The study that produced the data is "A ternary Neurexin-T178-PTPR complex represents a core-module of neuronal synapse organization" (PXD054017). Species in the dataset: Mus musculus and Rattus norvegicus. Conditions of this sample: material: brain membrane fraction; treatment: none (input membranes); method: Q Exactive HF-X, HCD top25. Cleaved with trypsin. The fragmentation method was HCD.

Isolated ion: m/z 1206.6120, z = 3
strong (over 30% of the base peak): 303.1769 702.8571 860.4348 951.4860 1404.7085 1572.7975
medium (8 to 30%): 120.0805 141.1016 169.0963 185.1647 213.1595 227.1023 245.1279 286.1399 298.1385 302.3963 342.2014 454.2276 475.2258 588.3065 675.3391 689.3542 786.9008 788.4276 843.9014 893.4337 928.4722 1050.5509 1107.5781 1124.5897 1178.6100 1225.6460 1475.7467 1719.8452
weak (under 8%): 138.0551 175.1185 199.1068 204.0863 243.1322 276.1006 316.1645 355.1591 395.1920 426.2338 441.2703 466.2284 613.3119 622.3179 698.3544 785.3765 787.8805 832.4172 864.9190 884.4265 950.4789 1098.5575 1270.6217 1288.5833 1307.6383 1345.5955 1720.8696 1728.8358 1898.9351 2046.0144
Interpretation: VLEVDSERPVTC[+71.0371]TLDGLFPAPEAGVYLSLGDQR 70%
Neutral mass: 3616.814 Da
Annotation: 1572.80 is y15, 1404.71 is y13, 303.18 is y2, 702.86 is y13^2, 951.49 is y8, 860.43 is y16^2, 675.34 is y6, 1107.58 is y10, 786.90 is y15^2, 342.20 is b3, 893.43 is b16^2, 1178.61 is y11, 928.47 is b8, 213.16 is b2, 788.43 is y7, 227.10 is internal PE, 185.16 is a2, 1124.59 is b10, 475.23 is y4, 298.14 is internal APE, 120.08 is Imm-F, 1475.75 is y14, 454.23 is internal PEAGV, 1225.65 is b11, 245.13 is internal FP, 286.14 is internal LDG, 588.31 is y5, 1719.85 is y16, 169.10 is internal PA, 141.10 is internal PA-CO, 1050.55 is y9, 2046.01 is b18, 1720.87 is y16 13C, 199.11 is internal PE-CO, 1898.94 is b17, 884.43 is b16-H2O^2, 316.16 is internal FPA, 441.27 is b4, 355.16 is internal PEAG, 1728.84 is b15, 395.19 is internal PAPE, 864.92 is b15^2, 243.13 is internal LE, 466.23 is internal PAPEA, 175.12 is y1, 276.10 is internal TC[+71.0371], 1307.64 is y12, 1098.56 is b20-H2O^2